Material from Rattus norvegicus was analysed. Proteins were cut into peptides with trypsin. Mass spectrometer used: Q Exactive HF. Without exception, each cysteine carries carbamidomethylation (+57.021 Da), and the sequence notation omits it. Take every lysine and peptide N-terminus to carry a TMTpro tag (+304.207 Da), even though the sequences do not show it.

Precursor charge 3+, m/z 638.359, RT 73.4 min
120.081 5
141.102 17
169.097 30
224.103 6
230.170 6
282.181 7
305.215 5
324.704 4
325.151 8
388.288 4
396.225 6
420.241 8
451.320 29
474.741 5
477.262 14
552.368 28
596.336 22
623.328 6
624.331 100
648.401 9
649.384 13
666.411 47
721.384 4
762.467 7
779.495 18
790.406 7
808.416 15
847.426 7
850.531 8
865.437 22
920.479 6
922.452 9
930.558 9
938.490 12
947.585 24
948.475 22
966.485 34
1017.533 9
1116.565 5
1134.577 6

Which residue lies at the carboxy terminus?
Lysine (K)

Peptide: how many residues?
The peptide has 13 residues.

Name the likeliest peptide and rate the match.
1. DGFPSGTPALNTK	99%

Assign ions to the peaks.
{"b_3": 624.331, "y_3": 666.411, "b_7": 966.485, "internal PA": 169.097, "y_1": 451.320, "y_2": 552.368, "y_6": 947.585, "a_3": 596.336, "b_7-H2O": 948.475, "b_6": 865.437, "y_4": 779.495, "internal PA-CO": 141.102, "b_5": 808.416, "b_2": 477.262, "y_3-NH3": 649.384, "a_7": 938.490, "y_6-NH3": 930.558, "y_3-H2O": 648.401, "b_1": 420.241, "y_5": 850.531, "b_6-H2O": 847.426, "y_4-NH3": 762.467, "b_5-H2O": 790.406, "internal PAL": 282.181, "b_9": 1134.577, "internal PALN": 396.225, "tag ion": 305.215, "b_9-H2O": 1116.565, "imm(F)": 120.081, "y_3-H2O++": 324.704, "b_4": 721.384}

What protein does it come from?
Serine/threonine-protein kinase PAK 2 (Pak2, Q64303), residues 148 to 160.

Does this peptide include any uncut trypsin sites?
Missed sites: 0.